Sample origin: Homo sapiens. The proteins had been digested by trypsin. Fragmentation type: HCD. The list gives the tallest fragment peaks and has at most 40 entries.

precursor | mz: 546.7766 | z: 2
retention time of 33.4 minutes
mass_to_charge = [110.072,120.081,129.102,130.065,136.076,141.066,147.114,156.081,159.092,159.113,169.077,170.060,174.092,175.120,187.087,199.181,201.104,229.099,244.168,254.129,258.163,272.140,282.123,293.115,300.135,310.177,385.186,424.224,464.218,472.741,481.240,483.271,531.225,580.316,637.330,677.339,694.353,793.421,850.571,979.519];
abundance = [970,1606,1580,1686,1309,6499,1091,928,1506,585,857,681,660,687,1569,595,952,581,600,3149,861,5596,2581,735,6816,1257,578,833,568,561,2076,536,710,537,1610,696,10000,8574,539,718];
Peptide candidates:
- [+42.0106]-AWVGGVGNYK (0.99)
Mods: acetylation on the N-terminus | Precursor mass error: -1.2 ppm | Intensity explained: 62% | Backbone bonds with an ion: 8 of 9 | Taxon: Homo sapiens | Precursor neutral mass: 1091.539 Da
Identified fragments: 694.353 is y(7) | 793.421 is y(8) | 300.135 is b(2) | 272.140 is a(2) | 282.123 is b(2)-H2O | 481.240 is y(4) | 637.330 is y(6) | 129.102 is y(1)-H2O | 159.092 is imm W | 136.076 is imm Y | 310.177 is y(2) | 147.114 is y(1) | 424.224 is y(3) | 464.218 is y(4)-NH3 | 580.316 is y(5)